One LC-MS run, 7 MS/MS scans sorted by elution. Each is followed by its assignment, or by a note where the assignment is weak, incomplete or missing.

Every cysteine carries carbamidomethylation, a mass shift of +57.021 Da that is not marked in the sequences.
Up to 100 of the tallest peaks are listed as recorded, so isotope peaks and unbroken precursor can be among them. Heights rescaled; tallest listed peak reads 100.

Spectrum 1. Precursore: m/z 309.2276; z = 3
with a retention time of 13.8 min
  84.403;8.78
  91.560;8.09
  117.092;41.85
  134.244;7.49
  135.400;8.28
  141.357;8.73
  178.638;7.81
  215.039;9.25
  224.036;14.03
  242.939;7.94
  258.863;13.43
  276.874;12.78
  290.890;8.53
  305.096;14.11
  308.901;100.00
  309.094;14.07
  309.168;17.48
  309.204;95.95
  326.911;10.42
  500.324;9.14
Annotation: none made
Peptide candidates: no reliable match

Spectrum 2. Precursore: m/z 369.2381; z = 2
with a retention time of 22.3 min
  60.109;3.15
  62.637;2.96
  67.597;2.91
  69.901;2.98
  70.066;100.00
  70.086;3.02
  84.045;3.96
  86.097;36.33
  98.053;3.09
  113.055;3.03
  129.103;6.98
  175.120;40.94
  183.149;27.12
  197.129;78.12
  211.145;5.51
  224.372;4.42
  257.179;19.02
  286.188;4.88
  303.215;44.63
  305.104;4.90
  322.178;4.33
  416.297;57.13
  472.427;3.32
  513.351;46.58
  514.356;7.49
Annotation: none made
Peptide candidates: unknown

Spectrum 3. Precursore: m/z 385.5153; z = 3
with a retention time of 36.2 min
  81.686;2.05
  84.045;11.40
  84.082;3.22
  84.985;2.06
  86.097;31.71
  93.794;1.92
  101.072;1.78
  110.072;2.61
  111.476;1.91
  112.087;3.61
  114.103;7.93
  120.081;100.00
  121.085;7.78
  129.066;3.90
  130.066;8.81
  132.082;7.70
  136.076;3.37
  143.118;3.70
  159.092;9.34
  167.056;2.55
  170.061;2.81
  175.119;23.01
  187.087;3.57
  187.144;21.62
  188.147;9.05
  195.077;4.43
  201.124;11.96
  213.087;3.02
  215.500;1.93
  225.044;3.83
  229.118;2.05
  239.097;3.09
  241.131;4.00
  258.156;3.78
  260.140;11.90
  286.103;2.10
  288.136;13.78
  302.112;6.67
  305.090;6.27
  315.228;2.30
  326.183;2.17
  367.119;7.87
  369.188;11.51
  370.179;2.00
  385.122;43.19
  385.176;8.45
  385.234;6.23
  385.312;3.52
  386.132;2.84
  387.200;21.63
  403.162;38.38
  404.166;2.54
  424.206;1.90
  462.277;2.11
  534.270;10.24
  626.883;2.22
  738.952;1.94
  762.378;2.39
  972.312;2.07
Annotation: none made
Peptide candidates: none found

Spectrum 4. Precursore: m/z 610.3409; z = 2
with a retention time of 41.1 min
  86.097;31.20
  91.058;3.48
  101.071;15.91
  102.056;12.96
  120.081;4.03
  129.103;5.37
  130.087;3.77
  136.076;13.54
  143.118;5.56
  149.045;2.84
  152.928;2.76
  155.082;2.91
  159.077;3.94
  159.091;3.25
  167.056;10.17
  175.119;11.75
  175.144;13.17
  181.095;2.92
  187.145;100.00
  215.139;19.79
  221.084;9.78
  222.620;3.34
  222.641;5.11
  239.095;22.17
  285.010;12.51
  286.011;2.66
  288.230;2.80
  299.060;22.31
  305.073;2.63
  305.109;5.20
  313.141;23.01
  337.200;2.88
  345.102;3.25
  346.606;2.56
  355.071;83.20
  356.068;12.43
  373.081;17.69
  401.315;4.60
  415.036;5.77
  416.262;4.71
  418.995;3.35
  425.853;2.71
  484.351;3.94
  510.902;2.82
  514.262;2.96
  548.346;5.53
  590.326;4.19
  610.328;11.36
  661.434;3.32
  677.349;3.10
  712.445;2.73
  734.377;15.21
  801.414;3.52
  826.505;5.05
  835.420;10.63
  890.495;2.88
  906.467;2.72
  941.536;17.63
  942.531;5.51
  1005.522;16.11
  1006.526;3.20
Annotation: none made
Peptide candidates: no confident match

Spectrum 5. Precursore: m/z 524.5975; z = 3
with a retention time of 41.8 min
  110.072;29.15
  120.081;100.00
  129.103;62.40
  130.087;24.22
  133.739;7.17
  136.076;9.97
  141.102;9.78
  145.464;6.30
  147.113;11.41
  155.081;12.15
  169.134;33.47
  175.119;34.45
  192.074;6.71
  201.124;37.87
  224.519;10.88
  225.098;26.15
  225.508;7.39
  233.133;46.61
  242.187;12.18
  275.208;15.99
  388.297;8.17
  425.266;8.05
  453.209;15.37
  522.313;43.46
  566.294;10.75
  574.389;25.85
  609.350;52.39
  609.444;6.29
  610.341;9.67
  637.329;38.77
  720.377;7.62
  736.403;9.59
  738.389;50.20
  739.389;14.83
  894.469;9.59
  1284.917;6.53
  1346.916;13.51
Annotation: none made
Peptide candidates: none found

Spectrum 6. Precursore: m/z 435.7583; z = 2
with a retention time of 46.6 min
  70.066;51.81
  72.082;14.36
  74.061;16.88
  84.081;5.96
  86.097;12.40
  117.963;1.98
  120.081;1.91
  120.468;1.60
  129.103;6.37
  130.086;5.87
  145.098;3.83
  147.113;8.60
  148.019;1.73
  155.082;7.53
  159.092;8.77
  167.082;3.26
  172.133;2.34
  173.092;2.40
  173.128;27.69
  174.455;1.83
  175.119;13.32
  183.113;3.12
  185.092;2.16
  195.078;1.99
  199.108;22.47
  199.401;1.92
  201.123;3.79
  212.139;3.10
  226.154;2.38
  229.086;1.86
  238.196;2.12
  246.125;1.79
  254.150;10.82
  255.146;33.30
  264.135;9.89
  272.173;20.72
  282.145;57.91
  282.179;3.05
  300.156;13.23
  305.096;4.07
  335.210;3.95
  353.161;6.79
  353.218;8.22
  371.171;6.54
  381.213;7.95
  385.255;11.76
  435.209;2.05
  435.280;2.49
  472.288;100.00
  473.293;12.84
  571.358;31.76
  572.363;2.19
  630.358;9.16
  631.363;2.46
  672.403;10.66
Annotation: none made
Peptide candidates: unknown

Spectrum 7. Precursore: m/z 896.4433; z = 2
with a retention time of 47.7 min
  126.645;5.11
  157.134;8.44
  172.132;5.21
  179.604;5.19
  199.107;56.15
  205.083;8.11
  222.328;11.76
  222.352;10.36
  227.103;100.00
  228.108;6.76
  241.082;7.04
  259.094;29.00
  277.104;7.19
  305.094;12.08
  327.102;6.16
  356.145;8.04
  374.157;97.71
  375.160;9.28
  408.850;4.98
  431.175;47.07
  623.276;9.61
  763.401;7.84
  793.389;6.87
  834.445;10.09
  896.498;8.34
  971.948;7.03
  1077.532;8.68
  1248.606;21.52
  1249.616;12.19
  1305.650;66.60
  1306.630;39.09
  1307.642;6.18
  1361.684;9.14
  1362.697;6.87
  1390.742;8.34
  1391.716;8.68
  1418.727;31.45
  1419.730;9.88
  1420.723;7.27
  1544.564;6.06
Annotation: none made
Peptide candidates: no reliable match

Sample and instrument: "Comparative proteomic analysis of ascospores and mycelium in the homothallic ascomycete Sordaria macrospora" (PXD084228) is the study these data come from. Source species: Sordaria macrospora. Sample conditions: genotype: wild type; medium: SWG medium. The enzyme used for digestion was trypsin. Fragmentation was carried out by HCD, with Q Exactive HF as the instrument.